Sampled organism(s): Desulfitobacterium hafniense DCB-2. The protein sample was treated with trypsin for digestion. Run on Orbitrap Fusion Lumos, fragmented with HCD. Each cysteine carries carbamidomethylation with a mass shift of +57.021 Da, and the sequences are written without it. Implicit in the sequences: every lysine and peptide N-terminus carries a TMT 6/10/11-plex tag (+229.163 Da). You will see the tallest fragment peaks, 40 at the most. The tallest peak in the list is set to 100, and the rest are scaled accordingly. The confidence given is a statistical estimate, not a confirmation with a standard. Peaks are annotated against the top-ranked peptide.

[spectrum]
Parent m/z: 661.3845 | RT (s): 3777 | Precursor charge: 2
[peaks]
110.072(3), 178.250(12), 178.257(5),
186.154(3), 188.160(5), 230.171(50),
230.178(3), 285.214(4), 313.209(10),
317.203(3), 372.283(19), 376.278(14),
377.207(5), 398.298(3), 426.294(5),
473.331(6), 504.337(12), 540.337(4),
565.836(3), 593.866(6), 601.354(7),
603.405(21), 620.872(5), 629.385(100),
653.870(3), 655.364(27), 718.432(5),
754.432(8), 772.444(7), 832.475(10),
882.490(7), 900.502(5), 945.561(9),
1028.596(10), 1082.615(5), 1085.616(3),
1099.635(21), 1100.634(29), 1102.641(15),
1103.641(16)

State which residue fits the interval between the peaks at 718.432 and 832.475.
The two peaks differ by 114.043; this matches asparagine (N), residue mass 114.043.

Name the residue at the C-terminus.
It is lysine (K).

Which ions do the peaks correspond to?
376.28,y1 +K
504.34,y2 +Q
603.41,y3 +V
718.43,y4 +D
832.48,y5 +N
945.56,y6 +I
377.21,b1 +M[Oxidation]
426.29,b2-CH4SO
540.34,b3-CH4SO
655.36,b4-CH4SO
754.43,b5-CH4SO
882.49,b6-CH4SO
629.39,p-CH4SO 2+
230.17,tag ion

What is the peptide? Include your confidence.
M[Oxidation]INDVQK
Probability correct: 99%
Other contenders: -

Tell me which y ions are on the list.
y1, y2, y3, y4, y5 and y6.

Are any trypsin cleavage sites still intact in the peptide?
None were missed.

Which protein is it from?
UPF0342 protein DSY2926 (DSY2926, Q24TC7), residues 94 to 100.

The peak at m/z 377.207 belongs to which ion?
At m/z 377.207 the ion is b1, which denotes the first residue (M), charge 1+.